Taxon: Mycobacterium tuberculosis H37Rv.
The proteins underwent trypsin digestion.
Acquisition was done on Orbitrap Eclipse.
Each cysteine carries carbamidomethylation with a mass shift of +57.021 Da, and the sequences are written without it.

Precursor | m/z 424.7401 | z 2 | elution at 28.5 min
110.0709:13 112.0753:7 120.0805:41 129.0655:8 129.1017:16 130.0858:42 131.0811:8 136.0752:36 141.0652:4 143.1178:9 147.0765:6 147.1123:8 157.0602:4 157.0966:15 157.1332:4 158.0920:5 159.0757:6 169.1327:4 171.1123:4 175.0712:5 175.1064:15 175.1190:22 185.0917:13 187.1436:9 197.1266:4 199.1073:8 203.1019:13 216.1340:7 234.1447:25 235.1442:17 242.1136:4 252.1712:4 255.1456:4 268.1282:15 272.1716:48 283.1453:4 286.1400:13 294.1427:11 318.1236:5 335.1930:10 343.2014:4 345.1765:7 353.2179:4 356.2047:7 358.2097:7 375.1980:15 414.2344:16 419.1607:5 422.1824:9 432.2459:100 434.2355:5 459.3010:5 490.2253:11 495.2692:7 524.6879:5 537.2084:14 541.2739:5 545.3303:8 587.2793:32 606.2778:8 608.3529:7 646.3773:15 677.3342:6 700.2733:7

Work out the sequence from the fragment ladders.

The precursor m/z of 424.7401 at charge 2+ translates to a neutral mass of 847.466 Da.

y series from the C-terminal end, starting value H2O + H+ (19.018):
y1 147.1123: +128.0945 = K
y2 234.1447: +87.0324 = S
y3 335.1930: +101.0483 = T
y4 432.2459: +97.0529 = P
y5 545.3303: +113.0844 = L/I
y6 646.3773: +101.0470 = T
Step from the last y ion to MH+: 202.10 = a mass that would fit A + M, or T + T

That gives [202.10 Da]TLPTSK; these steps do not settle the rest. I and L are not distinguished.

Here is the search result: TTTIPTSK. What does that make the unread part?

202.10: TT, 202.095 by calculation
The whole peptide comes to 847.465 Da, against 847.466 measured.

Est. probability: 0.99
Peak labels: y1-18 at 129.1017, y1-17 at 130.0858, y1 at 147.1123, a2 at 175.1064, b2-18 at 185.0917, b2 at 203.1019, y2-18 at 216.1340, y2 at 234.1447, b3-18 at 286.1400, y3 at 335.1930, y4-18 at 414.2344, y4 at 432.2459, y5 at 545.3303, y6 at 646.3773